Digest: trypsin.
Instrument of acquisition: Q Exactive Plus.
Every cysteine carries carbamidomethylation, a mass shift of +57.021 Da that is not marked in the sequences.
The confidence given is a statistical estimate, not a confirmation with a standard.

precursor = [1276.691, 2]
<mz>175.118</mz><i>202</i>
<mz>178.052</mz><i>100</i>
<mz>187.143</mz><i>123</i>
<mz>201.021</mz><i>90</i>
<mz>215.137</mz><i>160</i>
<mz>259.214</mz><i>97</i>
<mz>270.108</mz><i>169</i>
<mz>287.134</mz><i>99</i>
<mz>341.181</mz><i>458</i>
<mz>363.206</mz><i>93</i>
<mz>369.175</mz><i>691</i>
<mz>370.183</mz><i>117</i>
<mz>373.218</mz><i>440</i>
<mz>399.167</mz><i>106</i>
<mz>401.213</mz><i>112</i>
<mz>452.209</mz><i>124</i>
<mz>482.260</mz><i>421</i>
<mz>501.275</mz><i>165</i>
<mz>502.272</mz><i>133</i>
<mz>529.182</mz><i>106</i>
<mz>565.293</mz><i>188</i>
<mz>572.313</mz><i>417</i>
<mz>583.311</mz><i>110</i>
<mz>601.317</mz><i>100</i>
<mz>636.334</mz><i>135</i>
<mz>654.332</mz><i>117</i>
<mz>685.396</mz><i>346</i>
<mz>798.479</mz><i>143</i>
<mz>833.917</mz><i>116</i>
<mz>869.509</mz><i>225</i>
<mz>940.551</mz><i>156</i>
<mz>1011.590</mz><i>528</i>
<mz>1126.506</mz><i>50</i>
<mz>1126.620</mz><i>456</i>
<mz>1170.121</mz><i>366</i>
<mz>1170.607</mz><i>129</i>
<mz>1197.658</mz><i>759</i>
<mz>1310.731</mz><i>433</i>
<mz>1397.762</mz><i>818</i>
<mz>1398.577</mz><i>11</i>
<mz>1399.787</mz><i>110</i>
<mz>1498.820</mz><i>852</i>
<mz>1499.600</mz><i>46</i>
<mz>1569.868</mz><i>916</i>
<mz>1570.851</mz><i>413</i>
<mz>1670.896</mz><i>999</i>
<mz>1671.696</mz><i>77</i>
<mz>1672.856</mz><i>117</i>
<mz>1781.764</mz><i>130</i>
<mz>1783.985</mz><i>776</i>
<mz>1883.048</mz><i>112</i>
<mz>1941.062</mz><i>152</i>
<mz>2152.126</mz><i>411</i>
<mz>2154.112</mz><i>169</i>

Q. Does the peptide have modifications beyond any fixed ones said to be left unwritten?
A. None.

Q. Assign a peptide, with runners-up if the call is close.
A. TLWPDGVLTATSLADAAALLAQPTR (secure)

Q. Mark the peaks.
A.
- 1670.896: y17
- 1569.868: y16
- 1498.820: y15
- 1397.762: y14
- 1783.985: y18
- 1197.658: y12
- 369.175: internal PDGV
- 1011.590: y10
- 1126.620: y11
- 373.218: y3
- 1310.731: y13
- 482.260: internal PDGVL
- 572.313: y5
- 2152.126: y22
- 685.396: y6
- 869.509: y8
- 175.118: y1
- 270.108: internal PDG
- 501.275: y4
- 215.137: b2
- 940.551: y9
- 798.479: y7
- 187.143: a2
- 401.213: b3
- 1883.048: y19
- 399.167: internal WPD

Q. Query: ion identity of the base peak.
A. The annotation at m/z 1670.896 is y17, which stands for the last 17 residues (TATSLADAAALLAQPTR), charge 1+.

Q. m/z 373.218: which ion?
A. m/z 373.218, ion y3, the last 3 residues (PTR), charge 1+.

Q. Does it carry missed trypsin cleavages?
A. No missed sites.